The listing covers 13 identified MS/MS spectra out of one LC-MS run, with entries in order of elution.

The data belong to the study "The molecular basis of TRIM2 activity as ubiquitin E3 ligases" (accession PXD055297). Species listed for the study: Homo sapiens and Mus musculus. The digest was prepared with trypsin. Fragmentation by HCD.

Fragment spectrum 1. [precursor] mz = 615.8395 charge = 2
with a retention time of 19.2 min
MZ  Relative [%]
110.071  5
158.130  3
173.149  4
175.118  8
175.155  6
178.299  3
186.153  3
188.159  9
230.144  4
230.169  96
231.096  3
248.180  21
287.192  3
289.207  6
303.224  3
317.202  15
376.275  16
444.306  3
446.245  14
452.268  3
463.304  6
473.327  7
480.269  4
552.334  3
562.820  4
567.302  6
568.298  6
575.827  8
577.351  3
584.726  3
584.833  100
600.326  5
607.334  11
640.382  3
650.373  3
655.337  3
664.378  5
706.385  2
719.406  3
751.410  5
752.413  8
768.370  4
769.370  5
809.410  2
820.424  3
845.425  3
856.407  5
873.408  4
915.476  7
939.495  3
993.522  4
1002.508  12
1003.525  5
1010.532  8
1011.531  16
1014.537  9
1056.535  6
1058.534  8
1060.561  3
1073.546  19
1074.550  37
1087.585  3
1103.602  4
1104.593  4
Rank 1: (+229.16)-SYSSNSK(+229.16)
Conf.: high
Could also be: none close
Share of listed intensity explained: 30%
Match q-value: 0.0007
Measured neutral mass: 1229.664 Da
Identified fragments: 230.169 cleaved tag; 289.207 a1; 317.202 b1; 376.275 y1; 452.268 a2; 463.304 y2; 480.269 b2; 567.302 b3; 577.351 y3; 607.334 prec-NH3^2; 664.378 y4; 751.410 y5; 768.370 b5

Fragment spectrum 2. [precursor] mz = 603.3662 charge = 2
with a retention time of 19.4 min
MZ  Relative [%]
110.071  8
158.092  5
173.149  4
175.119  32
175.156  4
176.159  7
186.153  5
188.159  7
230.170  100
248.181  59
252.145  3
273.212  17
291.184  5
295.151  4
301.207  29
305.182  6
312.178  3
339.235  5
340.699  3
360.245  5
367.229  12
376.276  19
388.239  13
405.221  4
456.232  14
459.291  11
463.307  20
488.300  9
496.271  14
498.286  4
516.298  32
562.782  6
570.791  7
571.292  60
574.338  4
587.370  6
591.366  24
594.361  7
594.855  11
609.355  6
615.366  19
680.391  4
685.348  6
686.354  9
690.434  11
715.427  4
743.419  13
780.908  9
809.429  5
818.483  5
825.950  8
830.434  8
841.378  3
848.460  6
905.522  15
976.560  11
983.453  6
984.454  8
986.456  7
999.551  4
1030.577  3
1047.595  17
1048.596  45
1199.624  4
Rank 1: (+229.16)-ASQVQSK(+229.16)
Conf.: very high
Could also be: none close
Share of listed intensity explained: 44%
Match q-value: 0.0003
Measured neutral mass: 1204.718 Da
Identified fragments: 230.170 cleaved tag; 273.212 a1; 301.207 b1; 360.245 a2; 376.276 y1; 388.239 b2; 463.307 y2; 488.300 a3; 498.286 b3-H2O; 516.298 b3; 574.338 y3-NH3; 587.370 a4; 591.366 y3; 594.361 prec-H2O^2; 594.855 prec-NH3^2; 615.366 b4; 690.434 y4; 715.427 a5; 743.419 b5; 905.522 y6

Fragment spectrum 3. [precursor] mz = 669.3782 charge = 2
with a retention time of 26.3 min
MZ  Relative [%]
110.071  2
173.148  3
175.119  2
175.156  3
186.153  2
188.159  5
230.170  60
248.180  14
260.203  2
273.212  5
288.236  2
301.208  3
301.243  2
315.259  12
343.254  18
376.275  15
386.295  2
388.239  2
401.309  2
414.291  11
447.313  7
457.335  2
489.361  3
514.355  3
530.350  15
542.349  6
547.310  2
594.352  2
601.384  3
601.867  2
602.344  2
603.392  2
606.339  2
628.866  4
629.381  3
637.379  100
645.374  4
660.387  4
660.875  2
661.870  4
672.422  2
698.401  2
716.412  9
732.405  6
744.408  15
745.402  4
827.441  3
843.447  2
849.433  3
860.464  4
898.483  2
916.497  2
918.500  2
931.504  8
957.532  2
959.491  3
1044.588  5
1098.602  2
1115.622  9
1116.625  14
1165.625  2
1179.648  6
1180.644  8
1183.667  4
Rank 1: (+229.16)-LAQSDM(+15.99)AK(+229.16)
Conf.: very high
Could also be: none close
Share of listed intensity explained: 67%
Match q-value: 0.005
Measured neutral mass: 1336.742 Da
Identified fragments: 230.170 cleaved tag; 315.259 a1; 343.254 b1; 376.275 y1; 386.295 a2; 414.291 b2; 447.313 y2; 514.355 a3; 530.350 y3-CH4SO; 542.349 b3; 594.352 y3; 601.384 a4; 629.381 b4; 637.379 prec-CH4SO^2; 645.374 y4-CH4SO; 716.412 a5; 732.405 y5-CH4SO; 744.408 b5; 827.441 b6-CH4SO; 860.464 y6-CH4SO; 898.483 b7-CH4SO; 931.504 y7-CH4SO

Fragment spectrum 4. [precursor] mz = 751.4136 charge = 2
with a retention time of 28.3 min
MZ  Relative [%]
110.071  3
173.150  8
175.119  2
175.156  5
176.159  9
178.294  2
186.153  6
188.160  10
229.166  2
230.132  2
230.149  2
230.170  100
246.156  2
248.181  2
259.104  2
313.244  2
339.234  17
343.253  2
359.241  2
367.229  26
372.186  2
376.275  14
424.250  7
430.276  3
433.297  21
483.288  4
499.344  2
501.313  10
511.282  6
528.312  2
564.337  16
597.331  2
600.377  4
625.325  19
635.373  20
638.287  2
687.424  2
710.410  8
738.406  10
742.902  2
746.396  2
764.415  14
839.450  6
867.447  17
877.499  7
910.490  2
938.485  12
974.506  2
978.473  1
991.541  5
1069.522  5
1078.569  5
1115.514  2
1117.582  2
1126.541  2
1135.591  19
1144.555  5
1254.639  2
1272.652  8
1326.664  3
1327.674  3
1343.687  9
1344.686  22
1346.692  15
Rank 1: (+229.16)-HGSNLEAMGK(+229.16)
Conf.: very high
Could also be: none close
Share of listed intensity explained: 71%
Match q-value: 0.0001
Measured neutral mass: 1500.813 Da
Identified fragments: 110.071 imm. H; 230.170 cleaved tag; 259.104 internal GSN; 339.234 a1; 367.229 b1; 372.186 internal GSNL; 376.275 y1; 424.250 b2; 433.297 y2; 483.288 a3; 511.282 b3; 564.337 y3; 597.331 a4; 625.325 b4; 635.373 y4; 710.410 a5; 738.406 b5; 742.902 prec-NH3^2; 746.396 y5-H2O; 764.415 y5; 839.450 a6; 867.447 b6; 877.499 y6; 910.490 a7; 938.485 b7; 974.506 y7-NH3; 991.541 y7; 1069.522 b8; 1078.569 y8; 1117.582 y9-H2O; 1126.541 b9; 1135.591 y9

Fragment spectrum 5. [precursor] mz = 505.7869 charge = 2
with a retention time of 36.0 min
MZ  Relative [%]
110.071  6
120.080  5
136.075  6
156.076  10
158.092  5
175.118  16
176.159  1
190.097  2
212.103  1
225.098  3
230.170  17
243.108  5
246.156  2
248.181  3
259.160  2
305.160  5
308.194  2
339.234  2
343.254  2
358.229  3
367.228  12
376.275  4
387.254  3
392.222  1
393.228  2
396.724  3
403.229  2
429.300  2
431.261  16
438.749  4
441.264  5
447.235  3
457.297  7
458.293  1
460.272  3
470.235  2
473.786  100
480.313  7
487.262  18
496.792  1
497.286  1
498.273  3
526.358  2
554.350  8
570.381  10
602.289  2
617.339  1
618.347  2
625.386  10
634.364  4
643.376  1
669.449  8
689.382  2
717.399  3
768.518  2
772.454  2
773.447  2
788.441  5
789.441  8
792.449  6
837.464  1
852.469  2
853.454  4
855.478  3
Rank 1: (+229.16)-GALM(+15.99)AFR
Conf.: high
Could also be: none close
Share of listed intensity explained: 45%
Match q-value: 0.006
Measured neutral mass: 1009.559 Da
Identified fragments: 120.080 imm. F; 158.092 y1-NH3; 175.118 y1; 230.170 cleaved tag; 305.160 y2-NH3; 358.229 b2; 393.228 y3; 473.786 prec-CH4SO^2; 554.350 b4-CH4SO; 618.347 b4; 625.386 b5-CH4SO; 689.382 b5; 772.454 b6-CH4SO

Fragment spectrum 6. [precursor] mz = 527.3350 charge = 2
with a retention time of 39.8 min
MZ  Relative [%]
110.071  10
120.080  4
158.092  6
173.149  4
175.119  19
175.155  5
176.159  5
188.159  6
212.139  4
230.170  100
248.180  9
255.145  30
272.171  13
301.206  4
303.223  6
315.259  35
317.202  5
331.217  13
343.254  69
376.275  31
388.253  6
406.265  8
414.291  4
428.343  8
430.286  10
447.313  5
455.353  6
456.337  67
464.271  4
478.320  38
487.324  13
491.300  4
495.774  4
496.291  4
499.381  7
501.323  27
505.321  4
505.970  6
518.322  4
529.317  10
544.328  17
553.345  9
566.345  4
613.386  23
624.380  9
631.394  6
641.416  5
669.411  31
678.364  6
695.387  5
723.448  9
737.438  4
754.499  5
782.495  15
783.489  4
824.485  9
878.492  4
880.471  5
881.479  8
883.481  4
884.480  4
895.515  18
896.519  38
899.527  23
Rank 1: (+229.16)-TVAPALPR
Conf.: very high
Could also be: none close
Share of listed intensity explained: 35%
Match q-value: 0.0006
Measured neutral mass: 1052.655 Da
Identified fragments: 158.092 y1-NH3; 175.119 y1; 230.170 cleaved tag; 255.145 y2-NH3; 272.171 y2; 303.223 a1; 331.217 b1; 430.286 b2; 501.323 b3; 553.345 y5; 624.380 y6; 641.416 a5; 669.411 b5; 723.448 y7; 754.499 a6; 782.495 b6

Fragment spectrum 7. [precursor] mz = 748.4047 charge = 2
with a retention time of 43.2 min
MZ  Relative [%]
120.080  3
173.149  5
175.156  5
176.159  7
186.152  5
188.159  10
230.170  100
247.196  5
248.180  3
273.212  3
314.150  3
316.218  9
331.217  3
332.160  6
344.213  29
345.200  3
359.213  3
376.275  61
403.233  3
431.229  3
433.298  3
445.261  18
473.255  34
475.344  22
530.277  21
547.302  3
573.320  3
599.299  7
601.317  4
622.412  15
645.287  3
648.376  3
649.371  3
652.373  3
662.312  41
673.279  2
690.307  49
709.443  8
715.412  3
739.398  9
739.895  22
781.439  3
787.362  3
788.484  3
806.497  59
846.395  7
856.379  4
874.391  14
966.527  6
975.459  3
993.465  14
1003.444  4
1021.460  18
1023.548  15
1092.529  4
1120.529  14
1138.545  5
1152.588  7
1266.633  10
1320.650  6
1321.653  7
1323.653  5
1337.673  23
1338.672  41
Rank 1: (+229.16)-NEGC(+57.02)PSFVK(+229.16)
Conf.: very high
Could also be: none close
Share of listed intensity explained: 76%
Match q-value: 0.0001
Measured neutral mass: 1494.795 Da
Identified fragments: 120.080 imm. F; 230.170 cleaved tag; 314.150 internal PSF-H2O; 316.218 a1; 332.160 internal PSF; 344.213 b1; 376.275 y1; 431.229 internal PSFV; 445.261 a2; 473.255 b2; 475.344 y2; 530.277 b3; 622.412 y3; 662.312 a4; 673.279 b4-NH3; 690.307 b4; 709.443 y4; 739.398 prec-H2O^2; 739.895 prec-NH3^2; 787.362 b5; 788.484 y5-H2O; 806.497 y5; 846.395 a6; 856.379 b6-H2O; 874.391 b6; 966.527 y6; 993.465 a7; 1003.444 b7-H2O; 1021.460 b7; 1023.548 y7; 1092.529 a8; 1120.529 b8; 1152.588 y8

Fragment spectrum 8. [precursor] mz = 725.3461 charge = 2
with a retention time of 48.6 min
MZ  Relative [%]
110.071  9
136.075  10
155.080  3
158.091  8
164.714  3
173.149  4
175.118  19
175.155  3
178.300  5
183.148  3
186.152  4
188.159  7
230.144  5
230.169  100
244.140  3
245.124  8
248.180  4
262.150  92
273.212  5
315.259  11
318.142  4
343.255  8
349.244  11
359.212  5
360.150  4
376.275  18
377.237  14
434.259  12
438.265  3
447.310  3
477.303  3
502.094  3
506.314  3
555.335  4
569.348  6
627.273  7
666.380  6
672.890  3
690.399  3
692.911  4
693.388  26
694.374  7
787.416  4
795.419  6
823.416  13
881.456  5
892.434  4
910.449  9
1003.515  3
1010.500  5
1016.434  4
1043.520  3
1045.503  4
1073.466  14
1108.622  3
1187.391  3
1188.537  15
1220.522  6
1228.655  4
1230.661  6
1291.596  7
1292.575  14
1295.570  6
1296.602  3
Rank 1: (+229.16)-FGPYESYDSR
Conf.: very high
Could also be: none close
Share of listed intensity explained: 59%
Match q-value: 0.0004
Measured neutral mass: 1448.678 Da
Identified fragments: 136.075 imm. Y; 155.080 internal GP; 158.091 y1-NH3; 175.118 y1; 230.169 cleaved tag; 244.140 y2-H2O; 245.124 y2-NH3; 262.150 y2; 318.142 internal GPY; 349.244 a1; 360.150 y3-NH3; 377.237 b1; 434.259 b2; 627.273 y5; 666.380 a4; 694.374 b4; 795.419 a5; 823.416 b5; 892.434 b6-H2O; 910.449 b6; 1016.434 y8; 1188.537 b8

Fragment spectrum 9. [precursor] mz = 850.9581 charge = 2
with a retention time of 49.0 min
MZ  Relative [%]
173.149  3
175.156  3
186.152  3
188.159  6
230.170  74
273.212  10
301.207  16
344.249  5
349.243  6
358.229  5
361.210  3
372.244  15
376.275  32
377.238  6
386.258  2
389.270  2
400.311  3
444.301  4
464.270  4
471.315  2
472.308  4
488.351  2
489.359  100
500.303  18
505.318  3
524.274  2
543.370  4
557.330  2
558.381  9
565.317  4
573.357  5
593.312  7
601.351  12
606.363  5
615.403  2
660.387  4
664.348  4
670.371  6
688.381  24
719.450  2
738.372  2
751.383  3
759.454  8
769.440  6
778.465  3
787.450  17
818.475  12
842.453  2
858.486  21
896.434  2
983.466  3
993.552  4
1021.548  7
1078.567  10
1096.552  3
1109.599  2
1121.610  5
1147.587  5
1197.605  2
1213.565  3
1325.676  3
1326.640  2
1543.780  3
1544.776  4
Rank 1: (+229.16)-FSEASGSSLTEK(+229.16)
Conf.: high
Could also be: none close
Share of listed intensity explained: 27%
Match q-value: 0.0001
Measured neutral mass: 1699.902 Da
Identified fragments: 230.170 cleaved tag; 349.243 a1; 376.275 y1; 377.238 b1; 464.270 b2; 505.318 y2; 565.317 a3; 593.312 b3; 606.363 y3; 664.348 b4; 719.450 y4; 751.383 b5

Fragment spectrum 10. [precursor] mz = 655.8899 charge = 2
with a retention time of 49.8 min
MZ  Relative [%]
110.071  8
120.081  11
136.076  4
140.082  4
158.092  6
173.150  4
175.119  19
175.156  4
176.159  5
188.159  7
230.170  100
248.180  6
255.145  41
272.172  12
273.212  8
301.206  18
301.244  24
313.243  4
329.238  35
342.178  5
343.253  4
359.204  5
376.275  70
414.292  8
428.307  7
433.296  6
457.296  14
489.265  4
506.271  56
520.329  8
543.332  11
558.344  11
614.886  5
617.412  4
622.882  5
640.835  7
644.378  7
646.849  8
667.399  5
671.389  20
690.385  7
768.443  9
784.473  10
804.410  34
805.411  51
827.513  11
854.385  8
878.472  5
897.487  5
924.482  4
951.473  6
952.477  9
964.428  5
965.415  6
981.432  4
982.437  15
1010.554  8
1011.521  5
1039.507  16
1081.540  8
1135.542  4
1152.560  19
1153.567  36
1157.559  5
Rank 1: (+229.16)-AIETFSGK(+229.16)
Conf.: very high
Could also be: none close
Share of listed intensity explained: 31%
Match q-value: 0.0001
Measured neutral mass: 1309.765 Da
Identified fragments: 120.081 imm. F; 230.170 cleaved tag; 273.212 a1; 301.206 b1; 376.275 y1; 414.292 b2; 433.296 y2; 520.329 y3; 543.332 b3; 644.378 b4; 667.399 y4; 768.443 y5; 878.472 b6; 897.487 y6
Probably mixed in: (+229.16)-VQTMDFSPR (2+), giving 175.119 y1; 272.172 y2; 359.204 y3; 457.296 b2; 506.271 y4; 558.344 b3; 804.410 b5; 951.473 b6

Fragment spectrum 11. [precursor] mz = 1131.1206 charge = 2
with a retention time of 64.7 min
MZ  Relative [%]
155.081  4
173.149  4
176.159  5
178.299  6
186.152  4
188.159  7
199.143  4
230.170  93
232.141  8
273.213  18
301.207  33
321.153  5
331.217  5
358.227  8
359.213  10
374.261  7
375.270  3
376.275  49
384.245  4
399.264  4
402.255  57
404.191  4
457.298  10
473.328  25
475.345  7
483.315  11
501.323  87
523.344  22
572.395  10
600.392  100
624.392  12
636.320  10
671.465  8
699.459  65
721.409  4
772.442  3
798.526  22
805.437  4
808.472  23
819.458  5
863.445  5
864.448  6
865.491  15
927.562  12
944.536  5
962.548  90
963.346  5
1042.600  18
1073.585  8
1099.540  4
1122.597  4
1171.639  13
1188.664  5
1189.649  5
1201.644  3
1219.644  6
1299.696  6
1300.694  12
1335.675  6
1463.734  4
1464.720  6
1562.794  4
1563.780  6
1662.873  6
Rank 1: (+229.16)-ATVVVVEDEQPGPSTFK(+229.16)
Conf.: very high
Could also be: none close
Share of listed intensity explained: 82%
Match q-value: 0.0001
Measured neutral mass: 2260.227 Da
Identified fragments: 155.081 internal PG; 199.143 internal VV; 230.170 cleaved tag; 273.213 a1; 301.207 b1; 374.261 a2; 376.275 y1; 384.245 b2-H2O; 402.255 b2; 473.328 a3; 483.315 b3-H2O; 501.323 b3; 523.344 y2; 572.395 a4; 600.392 b4; 624.392 y3; 671.465 a5; 699.459 b5; 798.526 b6; 808.472 y5; 865.491 y6; 927.562 b7; 944.536 y7-H2O; 962.548 y7; 1042.600 b8; 1073.585 y8-NH3; 1171.639 b9; 1201.644 y9-H2O; 1219.644 y9; 1299.696 b10; 1463.734 y11; 1562.794 y12

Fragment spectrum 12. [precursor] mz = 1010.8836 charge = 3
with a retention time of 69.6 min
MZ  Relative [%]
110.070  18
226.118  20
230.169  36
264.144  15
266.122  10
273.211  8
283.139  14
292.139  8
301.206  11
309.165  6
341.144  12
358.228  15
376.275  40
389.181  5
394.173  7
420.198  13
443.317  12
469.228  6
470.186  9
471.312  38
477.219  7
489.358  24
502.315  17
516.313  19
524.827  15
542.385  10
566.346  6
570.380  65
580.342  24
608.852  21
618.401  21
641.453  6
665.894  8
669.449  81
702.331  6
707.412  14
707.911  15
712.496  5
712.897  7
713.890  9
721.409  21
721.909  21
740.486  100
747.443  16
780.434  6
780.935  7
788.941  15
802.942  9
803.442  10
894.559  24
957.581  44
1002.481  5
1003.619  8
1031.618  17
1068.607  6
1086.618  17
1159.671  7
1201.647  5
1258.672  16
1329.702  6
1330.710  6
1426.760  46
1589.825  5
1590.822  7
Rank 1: (+229.16)-AGLVVAPGHQGPQYPAGDEPLEEIK(+229.16)
Conf.: very high
Could also be: none close
Share of listed intensity explained: 87%
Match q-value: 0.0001
Measured neutral mass: 3029.629 Da
Identified fragments: 110.070 imm. H; 226.118 internal PQ; 230.169 cleaved tag; 266.122 internal HQ; 273.211 a1; 283.139 internal QGP; 292.139 internal PGH; 301.206 b1; 341.144 internal PAGD; 358.228 b2; 376.275 y1; 389.181 internal PQY; 420.198 internal PGHQ; 443.317 a3; 469.228 internal EPLE; 470.186 internal PAGDE; 471.312 b3; 477.219 internal PGHQG; 489.358 y2; 516.313 b9^2; 542.385 a4; 570.380 b4; 580.342 b10^2; 608.852 b11^2; 618.401 y3; 641.453 a5; 669.449 b5; 712.897 b13-NH3^2; 713.890 y11^2; 721.409 b13^2; 721.909 b13^2 isotope; 740.486 b6; 747.443 y4; 802.942 b14^2; 803.442 b14^2 isotope; 894.559 b8; 957.581 y6; 1003.619 a9; 1031.618 b9; 1068.607 y7-H2O; 1086.618 y7; 1159.671 b10; 1201.647 y8; 1258.672 y9; 1329.702 y10; 1330.710 y10 isotope; 1426.760 y11; 1589.825 y12; 1590.822 y12 isotope

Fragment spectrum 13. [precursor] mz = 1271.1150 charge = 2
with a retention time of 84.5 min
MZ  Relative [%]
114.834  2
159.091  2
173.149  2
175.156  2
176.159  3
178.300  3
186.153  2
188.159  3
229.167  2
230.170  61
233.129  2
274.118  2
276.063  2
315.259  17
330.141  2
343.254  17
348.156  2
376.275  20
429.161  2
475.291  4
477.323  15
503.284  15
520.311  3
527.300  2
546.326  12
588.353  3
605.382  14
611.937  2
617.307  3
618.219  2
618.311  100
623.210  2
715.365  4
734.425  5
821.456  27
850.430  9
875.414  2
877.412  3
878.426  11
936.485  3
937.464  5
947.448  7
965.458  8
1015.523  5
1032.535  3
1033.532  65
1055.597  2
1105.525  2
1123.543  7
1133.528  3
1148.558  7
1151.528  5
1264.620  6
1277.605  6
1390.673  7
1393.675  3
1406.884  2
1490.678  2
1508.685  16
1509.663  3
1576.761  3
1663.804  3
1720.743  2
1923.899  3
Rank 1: (+229.16)-IC(+57.02)DPYSWLEDPDSEQTK(+229.16)
Conf.: very high
Could also be: none close
Share of listed intensity explained: 89%
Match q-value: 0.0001
Measured neutral mass: 2540.215 Da
Identified fragments: 159.091 imm. W; 230.170 cleaved tag; 274.118 internal SW; 276.063 internal C(+57.02)D; 315.259 a1; 343.254 b1; 348.156 internal PYS; 376.275 y1; 429.161 internal PDSE; 475.291 a2; 477.323 y2; 503.284 b2; 588.353 y3-NH3; 605.382 y3; 618.311 b3; 715.365 b4; 734.425 y4; 821.456 y5; 850.430 a5; 878.426 b5; 936.485 y6; 937.464 a6; 947.448 b6-H2O; 965.458 b6; 1015.523 y7-H2O; 1033.532 y7; 1123.543 a7; 1133.528 b7-H2O; 1148.558 y8; 1151.528 b7; 1264.620 b8; 1277.605 y9; 1390.673 y10; 1393.675 b9; 1490.678 b10-H2O; 1508.685 b10; 1576.761 y11; 1663.804 y12; 1923.899 y14